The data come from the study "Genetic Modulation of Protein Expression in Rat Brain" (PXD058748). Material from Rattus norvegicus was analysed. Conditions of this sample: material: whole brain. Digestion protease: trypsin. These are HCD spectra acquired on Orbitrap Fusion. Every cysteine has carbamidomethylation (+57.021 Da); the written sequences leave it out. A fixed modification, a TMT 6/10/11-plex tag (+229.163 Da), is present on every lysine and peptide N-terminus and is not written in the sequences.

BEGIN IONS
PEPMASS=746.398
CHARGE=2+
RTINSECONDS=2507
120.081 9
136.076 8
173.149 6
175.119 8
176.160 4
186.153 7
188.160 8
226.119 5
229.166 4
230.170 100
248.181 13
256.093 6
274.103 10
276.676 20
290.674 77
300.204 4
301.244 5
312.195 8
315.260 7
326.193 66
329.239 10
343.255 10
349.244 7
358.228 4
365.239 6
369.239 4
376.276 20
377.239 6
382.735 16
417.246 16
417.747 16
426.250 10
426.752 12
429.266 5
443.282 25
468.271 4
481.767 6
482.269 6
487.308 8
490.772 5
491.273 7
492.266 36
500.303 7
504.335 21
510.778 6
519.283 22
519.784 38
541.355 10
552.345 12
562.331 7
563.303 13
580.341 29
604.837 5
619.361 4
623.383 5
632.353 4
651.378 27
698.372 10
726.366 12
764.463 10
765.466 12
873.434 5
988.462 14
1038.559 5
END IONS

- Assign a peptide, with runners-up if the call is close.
  FDAYFDQK
Reliability: near certain, 99%
Other possibilities: -

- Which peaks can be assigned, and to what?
  120.081 -> imm(F); 136.076 -> imm(Y); 230.170 -> intact tag; 349.244 -> a1; 376.276 -> y1; 377.239 -> b1; 487.308 -> y2-NH3; 492.266 -> b2; 504.335 -> y2; 563.303 -> b3; 619.361 -> y3; 698.372 -> a4; 726.366 -> b4; 873.434 -> b5; 988.462 -> b6

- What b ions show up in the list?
  b1, b2, b3, b4, b5 and b6.

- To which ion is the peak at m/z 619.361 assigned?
  The peak at m/z 619.361 belongs to y3, i.e. the last 3 residues (DQK), charge 1+.

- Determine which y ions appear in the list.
  y1, y2 and y3.

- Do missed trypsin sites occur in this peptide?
  None present.